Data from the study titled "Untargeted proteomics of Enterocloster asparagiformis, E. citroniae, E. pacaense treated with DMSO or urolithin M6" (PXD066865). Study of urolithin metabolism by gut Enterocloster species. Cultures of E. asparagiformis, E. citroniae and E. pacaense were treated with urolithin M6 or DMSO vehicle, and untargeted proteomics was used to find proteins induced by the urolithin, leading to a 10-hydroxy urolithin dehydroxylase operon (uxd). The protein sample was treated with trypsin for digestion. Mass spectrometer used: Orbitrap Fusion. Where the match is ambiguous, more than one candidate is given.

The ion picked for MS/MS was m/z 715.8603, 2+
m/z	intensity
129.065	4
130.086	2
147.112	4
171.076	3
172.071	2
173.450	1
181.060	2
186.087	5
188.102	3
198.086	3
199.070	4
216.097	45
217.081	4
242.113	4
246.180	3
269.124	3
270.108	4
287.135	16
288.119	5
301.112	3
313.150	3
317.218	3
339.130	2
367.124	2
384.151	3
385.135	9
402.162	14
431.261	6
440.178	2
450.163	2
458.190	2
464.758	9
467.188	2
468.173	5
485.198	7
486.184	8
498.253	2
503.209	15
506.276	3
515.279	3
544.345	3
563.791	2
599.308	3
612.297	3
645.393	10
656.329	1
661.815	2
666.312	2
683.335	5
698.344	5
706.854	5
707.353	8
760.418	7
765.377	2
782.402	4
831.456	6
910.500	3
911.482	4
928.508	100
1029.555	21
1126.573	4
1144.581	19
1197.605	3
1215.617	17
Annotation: 147.112: y1 +K | 246.180: y2 +V | 317.218: y3 +A | 431.261: y4 +N | 544.345: y5 +L | 645.393: y6 +T | 760.418: y7 +D | 831.456: y8 +A | 928.508: y9 +P | 464.758: y9(2+) | 1029.555: y10 +T | 515.279: y10(2+) | 1144.581: y11 +D | 1215.617: y12 +A | 216.097: b2 +TN | 287.135: b3 +A | 402.162: b4 +D | 503.209: b5 +T | 130.086: y1-NH3 | 910.500: y9-H2O | 911.482: y9-NH3 | 506.276: y10-H2O(2+) | 1126.573: y11-H2O | 563.791: y11-H2O(2+) | 1197.605: y12-H2O | 599.308: y12-H2O(2+) | 656.329: y13-H2O(2+) | 198.086: b2-H2O | 199.070: b2-NH3 | 269.124: b3-H2O | 270.108: b3-NH3 | 384.151: b4-H2O | 385.135: b4-NH3 | 485.198: b5-H2O | 486.184: b5-NH3 | 188.102: a2 | 706.854: parent-H2O(2+) | 186.087: internal NA | 217.081: internal DT | 288.119: internal ADT | 301.112: internal NAD | 498.253: internal PADTL | 612.297: internal PADTLN | 707.353: parent-H2O(2+)+i
Matches:
1) TNADTPADTLNAVK | 0.99
PTMs: none
Chemical formula: C59H99N17O24
Calculated monoisotopic mass: 1429.7049 Da
Bonds covered: 12 of 13
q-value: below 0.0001
Measured neutral mass: 1429.706 Da
Residues the ladder does not order: T1-N2